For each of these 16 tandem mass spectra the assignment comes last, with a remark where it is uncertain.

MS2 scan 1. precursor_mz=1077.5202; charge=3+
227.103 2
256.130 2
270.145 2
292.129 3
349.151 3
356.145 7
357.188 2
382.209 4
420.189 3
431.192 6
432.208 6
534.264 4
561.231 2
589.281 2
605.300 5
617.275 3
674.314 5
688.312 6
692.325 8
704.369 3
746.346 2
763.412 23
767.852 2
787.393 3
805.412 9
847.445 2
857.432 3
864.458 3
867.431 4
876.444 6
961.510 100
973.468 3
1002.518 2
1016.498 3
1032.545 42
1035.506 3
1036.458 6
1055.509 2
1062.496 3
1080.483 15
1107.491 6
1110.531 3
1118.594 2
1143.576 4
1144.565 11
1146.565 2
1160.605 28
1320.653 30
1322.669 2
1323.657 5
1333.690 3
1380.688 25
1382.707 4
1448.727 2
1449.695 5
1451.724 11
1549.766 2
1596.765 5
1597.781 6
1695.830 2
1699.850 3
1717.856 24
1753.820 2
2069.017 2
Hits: {"HFYLSIDGM[Oxidation]PEEVVFEPLNEYVAGSASGR with an M+1 precursor": 0.90}
Order taken from the database: H1-M9, P10-V13, P17-E20, G24-R29
Annotation:
y6+: 534.264
y7+: 605.300
y8+: 704.369
b13++: 767.852
y9+: 867.431
b9+: 1080.483
y13+: 1320.653
y14+: 1449.695
y15+: 1596.765
y15+ isotope: 1597.781
y16+: 1695.830

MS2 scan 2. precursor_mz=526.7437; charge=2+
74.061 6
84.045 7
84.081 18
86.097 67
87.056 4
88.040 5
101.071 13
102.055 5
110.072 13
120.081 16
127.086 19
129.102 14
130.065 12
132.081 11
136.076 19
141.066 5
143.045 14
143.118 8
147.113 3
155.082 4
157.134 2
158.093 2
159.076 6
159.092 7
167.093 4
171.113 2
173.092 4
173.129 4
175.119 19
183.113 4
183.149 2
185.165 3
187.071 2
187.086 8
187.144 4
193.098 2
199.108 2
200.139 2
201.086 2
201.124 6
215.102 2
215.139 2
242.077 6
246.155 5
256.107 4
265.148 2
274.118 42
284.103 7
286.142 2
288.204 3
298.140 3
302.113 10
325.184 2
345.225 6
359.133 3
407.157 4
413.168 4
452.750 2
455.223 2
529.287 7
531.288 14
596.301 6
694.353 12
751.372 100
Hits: {"DWGYE[Carbamidomethyl]VAR": 0.90}
Order taken from the database: D1-W2
Annotation:
a1+: 88.040
Imm-Y: 136.076
internal VA-CO: 143.118
y1-NH3+: 158.093
Imm-W: 159.092
internal VA: 171.113
y1+: 175.119
y2+: 246.155
a2+: 274.118
b2-H2O+: 284.103
b2+: 302.113
y3+: 345.225
b3+: 359.133
internal GYE[Carbamidomethyl]: 407.157
y4+: 531.288
y5+: 694.353
y6+: 751.372

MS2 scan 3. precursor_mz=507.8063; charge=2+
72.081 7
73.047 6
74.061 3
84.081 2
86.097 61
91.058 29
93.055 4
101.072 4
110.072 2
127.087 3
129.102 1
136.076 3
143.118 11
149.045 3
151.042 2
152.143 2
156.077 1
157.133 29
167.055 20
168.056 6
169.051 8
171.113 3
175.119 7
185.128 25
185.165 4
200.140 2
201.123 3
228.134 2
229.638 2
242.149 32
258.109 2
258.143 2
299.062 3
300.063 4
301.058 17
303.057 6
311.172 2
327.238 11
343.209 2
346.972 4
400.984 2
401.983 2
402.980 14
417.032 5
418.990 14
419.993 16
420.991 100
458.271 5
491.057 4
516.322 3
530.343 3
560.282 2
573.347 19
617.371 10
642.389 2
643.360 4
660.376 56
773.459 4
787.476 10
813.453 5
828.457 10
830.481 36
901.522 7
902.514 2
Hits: {"LAGLSGGK[Carbamyl]LR": 0.90}
Order taken from the database: G7-L9
Annotation:
Imm-L/I: 86.097
internal GL-CO: 143.118
a2+: 157.133
internal GL: 171.113
y1+: 175.119
b2+: 185.128
internal LS: 201.123
b3+: 242.149
internal GLS: 258.143
y4+: 516.322
y5+: 573.347
y6+: 660.376
y7+: 773.459
y8-NH3+: 813.453
y8+: 830.481
y9+: 901.522

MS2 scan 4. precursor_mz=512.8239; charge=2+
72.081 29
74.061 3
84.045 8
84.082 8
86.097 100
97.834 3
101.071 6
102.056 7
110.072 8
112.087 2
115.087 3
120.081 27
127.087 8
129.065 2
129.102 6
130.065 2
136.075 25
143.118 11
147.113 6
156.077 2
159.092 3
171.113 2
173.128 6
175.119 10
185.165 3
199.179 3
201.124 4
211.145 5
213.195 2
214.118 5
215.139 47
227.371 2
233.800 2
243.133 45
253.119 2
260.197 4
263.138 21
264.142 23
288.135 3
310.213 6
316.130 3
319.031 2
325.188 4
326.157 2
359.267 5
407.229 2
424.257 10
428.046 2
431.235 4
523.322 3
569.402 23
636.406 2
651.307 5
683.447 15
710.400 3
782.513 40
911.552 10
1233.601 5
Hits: {"LEVNPLVIK": 0.99}
Order taken from the database: P5-L6
Annotation:
Imm-V: 72.081
Imm-E-H2O: 84.045
Imm-K-NH3: 84.082
Imm-L/I: 86.097
Imm-E: 102.056
y1-H2O+: 129.102
y1+: 147.113
internal PL: 211.145
internal VN: 214.118
a2+: 215.139
b2+: 243.133
y2+: 260.197
internal PLV: 310.213
internal NPL: 325.188
y3+: 359.267
internal VNPL: 424.257
y5+: 569.402
y6+: 683.447
y7+: 782.513
y8+: 911.552

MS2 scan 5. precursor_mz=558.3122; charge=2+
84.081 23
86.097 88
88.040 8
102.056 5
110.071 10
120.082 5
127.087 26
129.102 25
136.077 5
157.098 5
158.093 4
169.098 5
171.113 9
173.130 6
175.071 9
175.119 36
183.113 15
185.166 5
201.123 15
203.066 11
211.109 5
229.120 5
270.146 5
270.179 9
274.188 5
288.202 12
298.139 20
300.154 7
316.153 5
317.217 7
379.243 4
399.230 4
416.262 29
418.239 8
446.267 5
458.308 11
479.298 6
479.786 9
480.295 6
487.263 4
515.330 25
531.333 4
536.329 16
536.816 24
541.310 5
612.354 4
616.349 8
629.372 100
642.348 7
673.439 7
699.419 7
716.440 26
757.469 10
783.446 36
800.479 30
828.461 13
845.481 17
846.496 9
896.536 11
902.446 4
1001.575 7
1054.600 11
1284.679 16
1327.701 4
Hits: {"DSLK[Carbamyl]NVQIR": 0.90}
Order taken from the database: D1-S2
Annotation:
Imm-L/I: 86.097
a1+: 88.040
y1-NH3+: 158.093
internal SL-CO: 173.130
a2+: 175.071
y1+: 175.119
internal SL-H2O: 183.113
internal SL: 201.123
b2+: 203.066
y2+: 288.202
b3-H2O+: 298.139
b3+: 316.153
y3+: 416.262
y4+: 515.330
y5+: 629.372
y6-NH3+: 783.446
y6+: 800.479
y7-NH3+: 896.536

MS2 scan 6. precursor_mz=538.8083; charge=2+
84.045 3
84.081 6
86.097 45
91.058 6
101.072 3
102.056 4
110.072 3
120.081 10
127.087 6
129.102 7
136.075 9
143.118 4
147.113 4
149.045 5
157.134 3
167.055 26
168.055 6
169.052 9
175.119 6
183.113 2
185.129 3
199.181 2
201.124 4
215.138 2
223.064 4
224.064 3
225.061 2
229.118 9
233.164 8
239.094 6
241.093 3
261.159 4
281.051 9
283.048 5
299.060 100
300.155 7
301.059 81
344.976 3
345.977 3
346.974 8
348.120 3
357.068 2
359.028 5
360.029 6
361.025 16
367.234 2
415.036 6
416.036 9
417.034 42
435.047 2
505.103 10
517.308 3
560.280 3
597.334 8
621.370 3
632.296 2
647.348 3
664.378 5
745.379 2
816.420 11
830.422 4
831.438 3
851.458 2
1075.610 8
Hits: {"LDALFAQK[Carbamyl]K": 0.65}
Annotation:
Imm-Q-NH3: 84.045
Imm-K-NH3: 84.081
Imm-L/I: 86.097
Imm-Q: 101.072
Imm-F: 120.081
y1-H2O+: 129.102
y1+: 147.113
a2+: 201.124
b2+: 229.118
b3+: 300.155
y4+: 517.308
y5-NH3+: 647.348
y5+: 664.378

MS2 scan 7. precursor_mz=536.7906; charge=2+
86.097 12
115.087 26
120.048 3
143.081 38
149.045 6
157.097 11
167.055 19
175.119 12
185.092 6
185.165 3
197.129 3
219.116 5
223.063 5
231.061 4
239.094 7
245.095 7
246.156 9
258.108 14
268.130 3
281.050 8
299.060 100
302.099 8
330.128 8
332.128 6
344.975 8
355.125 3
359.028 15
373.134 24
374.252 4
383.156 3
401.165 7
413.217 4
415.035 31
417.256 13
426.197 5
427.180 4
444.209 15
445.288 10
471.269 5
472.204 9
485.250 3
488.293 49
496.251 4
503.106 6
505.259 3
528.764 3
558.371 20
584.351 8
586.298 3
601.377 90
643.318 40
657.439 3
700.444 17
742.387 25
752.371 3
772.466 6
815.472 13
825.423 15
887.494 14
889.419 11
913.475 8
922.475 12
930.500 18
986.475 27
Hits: {"AADDVLAK[Carbamyl]AR": 0.90}
Order taken from the database: none
Annotation:
Imm-L/I: 86.097
a2+: 115.087
b2+: 143.081
y1+: 175.119
internal DD: 231.061
y2+: 246.156
b3+: 258.108
internal ADD: 302.099
internal DDV: 330.128
b4-H2O+: 355.125
b4+: 373.134
internal ADDV: 401.165
y3+: 417.256
a5+: 444.209
y4-NH3+: 471.269
b5+: 472.204
y4+: 488.293
y5-NH3+: 584.351
y5+: 601.377
y6+: 700.444
y7+: 815.472
y8-NH3+: 913.475
y8+: 930.500

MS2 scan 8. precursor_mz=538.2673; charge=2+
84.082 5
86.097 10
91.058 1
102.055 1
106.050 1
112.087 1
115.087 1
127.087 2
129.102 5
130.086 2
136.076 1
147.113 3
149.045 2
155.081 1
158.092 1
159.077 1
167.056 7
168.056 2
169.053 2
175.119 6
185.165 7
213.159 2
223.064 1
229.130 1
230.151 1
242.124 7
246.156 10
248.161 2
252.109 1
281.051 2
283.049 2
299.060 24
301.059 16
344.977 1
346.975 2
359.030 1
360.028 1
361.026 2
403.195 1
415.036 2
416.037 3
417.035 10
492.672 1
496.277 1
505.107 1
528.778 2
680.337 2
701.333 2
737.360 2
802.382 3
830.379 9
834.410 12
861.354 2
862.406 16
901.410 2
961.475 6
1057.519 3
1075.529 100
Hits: {"[Formyl]-GRPGFSAEAR": 0.80}
Annotation:
Imm-E: 102.055
Imm-R-NH3: 112.087
y1-NH3+: 158.092
y1+: 175.119
y2-NH3+: 229.130
b2+: 242.124
y2+: 246.156
y6+: 680.337
b7+: 701.333
y7+: 737.360
a8+: 802.382
b8+: 830.379
y8+: 834.410
b9+: 901.410
precursor+: 1075.529

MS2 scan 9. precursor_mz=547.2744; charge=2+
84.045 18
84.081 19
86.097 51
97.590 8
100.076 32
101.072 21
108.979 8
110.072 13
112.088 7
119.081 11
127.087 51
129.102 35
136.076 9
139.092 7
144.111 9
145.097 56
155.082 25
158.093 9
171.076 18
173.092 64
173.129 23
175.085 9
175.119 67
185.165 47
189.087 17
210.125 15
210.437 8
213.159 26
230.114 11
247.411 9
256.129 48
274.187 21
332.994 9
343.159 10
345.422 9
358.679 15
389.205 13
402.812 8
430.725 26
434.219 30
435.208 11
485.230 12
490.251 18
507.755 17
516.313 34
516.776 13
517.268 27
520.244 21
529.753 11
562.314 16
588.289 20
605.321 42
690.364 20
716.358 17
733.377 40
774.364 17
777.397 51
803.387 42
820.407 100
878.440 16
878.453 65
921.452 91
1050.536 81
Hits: {"ATTSQK[Carbamyl]C[Carbamidomethyl]VR": 0.90}
Order taken from the database: A1-T2
Annotation:
Imm-Q-NH3: 84.045
Imm-Q: 101.072
Imm-R-NH3: 112.088
a2+: 145.097
b2-H2O+: 155.082
y1-NH3+: 158.093
internal TS-H2O: 171.076
b2+: 173.092
y1+: 175.119
internal TS: 189.087
b3-H2O+: 256.129
y2+: 274.187
b4-H2O+: 343.159
y5-NH3++: 358.679
y3+: 434.219
y4-NH3+: 588.289
y4+: 605.321
y5+: 733.377
y6-NH3+: 803.387
y6+: 820.407
y7+: 921.452

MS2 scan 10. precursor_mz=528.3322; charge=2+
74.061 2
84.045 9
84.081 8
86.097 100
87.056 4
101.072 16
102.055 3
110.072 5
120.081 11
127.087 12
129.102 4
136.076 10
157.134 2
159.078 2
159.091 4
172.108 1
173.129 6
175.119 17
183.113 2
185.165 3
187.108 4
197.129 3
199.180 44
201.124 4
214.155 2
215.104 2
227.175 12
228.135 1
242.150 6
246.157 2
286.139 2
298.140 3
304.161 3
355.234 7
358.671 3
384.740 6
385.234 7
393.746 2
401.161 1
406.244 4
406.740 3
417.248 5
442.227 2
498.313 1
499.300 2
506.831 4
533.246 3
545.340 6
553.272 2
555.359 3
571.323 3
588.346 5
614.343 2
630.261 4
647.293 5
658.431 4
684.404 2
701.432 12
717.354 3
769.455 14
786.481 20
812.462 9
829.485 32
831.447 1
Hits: {"LIQLK[Carbamyl]IER": 0.90}
Order taken from the database: none
Annotation:
Imm-E-H2O: 84.045
Imm-L/I: 86.097
Imm-Q: 101.072
Imm-E: 102.055
y1+: 175.119
a2+: 199.180
internal IQ-CO: 214.155
b2+: 227.175
internal IQ: 242.150
y2+: 304.161
b3+: 355.234
y6-H2O++: 406.244
y3+: 417.248
y4-NH3+: 571.323
y4+: 588.346
y5-NH3+: 684.404
y5+: 701.432
y6-NH3+: 812.462
y6+: 829.485

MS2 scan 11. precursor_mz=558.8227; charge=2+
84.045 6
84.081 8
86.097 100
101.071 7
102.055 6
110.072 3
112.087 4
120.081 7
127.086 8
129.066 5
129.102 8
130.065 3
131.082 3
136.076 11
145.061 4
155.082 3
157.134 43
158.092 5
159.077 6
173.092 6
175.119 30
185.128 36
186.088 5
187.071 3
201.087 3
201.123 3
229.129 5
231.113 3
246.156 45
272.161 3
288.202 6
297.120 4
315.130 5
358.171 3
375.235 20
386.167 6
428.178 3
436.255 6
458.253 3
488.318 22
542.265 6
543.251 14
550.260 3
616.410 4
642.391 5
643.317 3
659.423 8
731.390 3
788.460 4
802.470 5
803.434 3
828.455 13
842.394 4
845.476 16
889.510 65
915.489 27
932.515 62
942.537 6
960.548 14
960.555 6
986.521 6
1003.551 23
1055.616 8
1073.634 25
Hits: {"IASGEK[Carbamyl]LSIR": 0.90}
Order taken from the database: none
Annotation:
Imm-E-H2O: 84.045
Imm-L/I: 86.097
Imm-E: 102.055
Imm-R-NH3: 112.087
internal AS-CO: 131.082
internal SG: 145.061
a2+: 157.134
y1-NH3+: 158.092
internal AS: 159.077
y1+: 175.119
b2+: 185.128
internal GE: 187.071
internal LS: 201.123
b3+: 272.161
y2+: 288.202
internal GEK[Carbamyl]: 358.171
y3+: 375.235
y8-NH3++: 458.253
y4+: 488.318
y5-NH3+: 642.391
y5+: 659.423
y6+: 788.460
y7-NH3+: 828.455
y7+: 845.476
y8-NH3+: 915.489
y8+: 932.515
y9-NH3+: 986.521
y9+: 1003.551

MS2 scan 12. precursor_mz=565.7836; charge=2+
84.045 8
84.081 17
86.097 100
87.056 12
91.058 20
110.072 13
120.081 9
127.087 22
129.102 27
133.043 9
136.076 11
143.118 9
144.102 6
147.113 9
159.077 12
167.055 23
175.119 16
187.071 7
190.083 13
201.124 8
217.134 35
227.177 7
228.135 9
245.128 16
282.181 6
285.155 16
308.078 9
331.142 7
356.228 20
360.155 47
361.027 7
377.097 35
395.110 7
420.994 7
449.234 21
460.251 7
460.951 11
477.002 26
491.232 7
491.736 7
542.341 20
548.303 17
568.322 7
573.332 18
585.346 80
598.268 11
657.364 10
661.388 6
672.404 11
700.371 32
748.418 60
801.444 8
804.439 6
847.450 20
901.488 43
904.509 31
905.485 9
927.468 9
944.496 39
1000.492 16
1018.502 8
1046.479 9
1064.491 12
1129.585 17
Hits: {"DAPFDPAK[Carbamyl]AR": 0.90}
Order taken from the database: D1-A2, P6-A9
Annotation:
Imm-F: 120.081
a2+: 159.077
y1+: 175.119
b2+: 187.071
internal PFD: 360.155
y5-NH3+: 568.322
y5+: 585.346
y6+: 700.371
y7+: 847.450
y8-NH3+: 927.468
y8+: 944.496

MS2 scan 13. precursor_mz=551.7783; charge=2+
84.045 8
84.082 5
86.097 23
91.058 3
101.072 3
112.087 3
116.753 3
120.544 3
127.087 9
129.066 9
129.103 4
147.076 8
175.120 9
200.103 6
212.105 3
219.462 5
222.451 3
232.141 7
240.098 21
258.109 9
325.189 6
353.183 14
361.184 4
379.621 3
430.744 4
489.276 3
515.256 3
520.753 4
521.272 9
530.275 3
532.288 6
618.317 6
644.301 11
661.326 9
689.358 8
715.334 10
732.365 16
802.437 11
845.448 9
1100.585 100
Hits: {"EQLAEK[Carbamyl]EGR": 0.90}
Order taken from the database: E1-Q2
Annotation:
Imm-E-H2O: 84.045
Imm-L/I: 86.097
Imm-Q: 101.072
Imm-R-NH3: 112.087
y1+: 175.120
y2+: 232.141
b2-H2O+: 240.098
b2+: 258.109
b3-H2O+: 353.183
y3+: 361.184
y4-NH3+: 515.256
y4+: 532.288
y5-NH3+: 644.301
y5+: 661.326
y6-NH3+: 715.334
y6+: 732.365
y7+: 845.448

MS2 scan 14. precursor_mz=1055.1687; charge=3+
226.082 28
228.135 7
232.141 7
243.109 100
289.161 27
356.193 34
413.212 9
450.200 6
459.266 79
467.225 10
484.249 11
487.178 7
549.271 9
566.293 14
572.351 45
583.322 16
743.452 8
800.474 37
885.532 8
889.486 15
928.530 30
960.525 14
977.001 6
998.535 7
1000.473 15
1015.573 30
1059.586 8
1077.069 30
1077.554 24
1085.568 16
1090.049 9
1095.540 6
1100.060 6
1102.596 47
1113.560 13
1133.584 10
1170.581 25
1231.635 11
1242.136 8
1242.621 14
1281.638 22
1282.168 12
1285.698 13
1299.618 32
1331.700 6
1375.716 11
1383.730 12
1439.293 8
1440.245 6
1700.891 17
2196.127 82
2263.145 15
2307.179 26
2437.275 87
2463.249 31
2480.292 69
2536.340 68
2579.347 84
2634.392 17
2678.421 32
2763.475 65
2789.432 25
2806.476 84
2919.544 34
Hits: {"EIETYHNLLEGGQEDFESSGAGK[Succinyl]IGLGGR": 0.30}
Annotation:
y2+: 232.141
y3+: 289.161
y5+: 459.266
y6+: 572.351
y7+: 800.474
y9+: 928.530
b8+: 1000.473
a9+: 1085.568
b9-H2O+: 1095.540
b9+: 1113.560
b10+: 1242.621
b11+: 1299.618

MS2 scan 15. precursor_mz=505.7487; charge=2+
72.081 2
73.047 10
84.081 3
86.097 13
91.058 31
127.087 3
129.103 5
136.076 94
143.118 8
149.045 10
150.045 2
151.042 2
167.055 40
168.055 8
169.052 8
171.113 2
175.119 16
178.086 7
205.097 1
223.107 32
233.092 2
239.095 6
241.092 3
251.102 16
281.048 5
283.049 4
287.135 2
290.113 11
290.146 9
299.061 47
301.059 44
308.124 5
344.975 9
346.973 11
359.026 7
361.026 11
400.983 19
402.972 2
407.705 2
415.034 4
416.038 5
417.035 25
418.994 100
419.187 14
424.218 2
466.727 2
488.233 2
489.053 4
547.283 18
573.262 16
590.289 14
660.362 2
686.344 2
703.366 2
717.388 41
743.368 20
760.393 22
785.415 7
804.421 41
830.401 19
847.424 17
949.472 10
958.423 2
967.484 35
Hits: {"YSGIK[Carbamyl]EDR": 0.90}
Order taken from the database: none
Annotation:
Imm-L/I: 86.097
Imm-Y: 136.076
y1+: 175.119
a2+: 223.107
b2-H2O+: 233.092
b2+: 251.102
y4-NH3++: 287.135
b3-H2O+: 290.113
y2+: 290.146
b3+: 308.124
y3+: 419.187
y7++: 424.218
y4-NH3+: 573.262
y4+: 590.289
y5-NH3+: 686.344
y5+: 703.366
y6-NH3+: 743.368
y6+: 760.393
y7-NH3+: 830.401
y7+: 847.424

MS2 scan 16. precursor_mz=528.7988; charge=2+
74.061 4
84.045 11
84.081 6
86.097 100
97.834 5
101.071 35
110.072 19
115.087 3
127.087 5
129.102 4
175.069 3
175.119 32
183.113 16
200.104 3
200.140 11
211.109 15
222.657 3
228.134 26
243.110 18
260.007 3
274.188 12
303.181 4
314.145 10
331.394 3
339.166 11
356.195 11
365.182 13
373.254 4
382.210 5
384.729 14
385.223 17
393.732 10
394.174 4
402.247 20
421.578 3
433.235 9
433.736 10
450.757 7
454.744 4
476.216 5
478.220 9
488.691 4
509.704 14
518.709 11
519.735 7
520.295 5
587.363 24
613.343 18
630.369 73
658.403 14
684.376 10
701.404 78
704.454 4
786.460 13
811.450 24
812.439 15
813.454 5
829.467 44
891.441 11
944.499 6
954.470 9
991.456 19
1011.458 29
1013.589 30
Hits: {"LNQAGK[Carbamyl]QVR": 0.90}
Order taken from the database: L1-N2, G5-K6
Annotation:
Imm-Q-NH3: 84.045
Imm-L/I: 86.097
Imm-Q: 101.071
y1+: 175.119
internal QA: 200.104
a2+: 200.140
b2-NH3+: 211.109
b2+: 228.134
internal NQ: 243.110
y2+: 274.188
internal NQA: 314.145
b3-NH3+: 339.166
b3+: 356.195
y3-NH3+: 385.223
y3+: 402.247
b8-NH3++: 433.235
b8-NH3++ isotope: 433.736
y5-NH3+: 613.343
y5+: 630.369
y6-NH3+: 684.376
y6+: 701.404
y7-NH3+: 812.439
y7+: 829.467

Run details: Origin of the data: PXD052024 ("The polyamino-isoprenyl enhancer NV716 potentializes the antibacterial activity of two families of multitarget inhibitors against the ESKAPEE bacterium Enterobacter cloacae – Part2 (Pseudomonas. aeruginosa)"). Taxonomy: Pseudomonas aeruginosa BWHPSA046. Peptides were generated by digestion with trypsin. Measurements were performed with Q Exactive Plus as the instrument. Peaks come from MaxQuant's processed lists, in which most multiply charged fragments are given as 1+.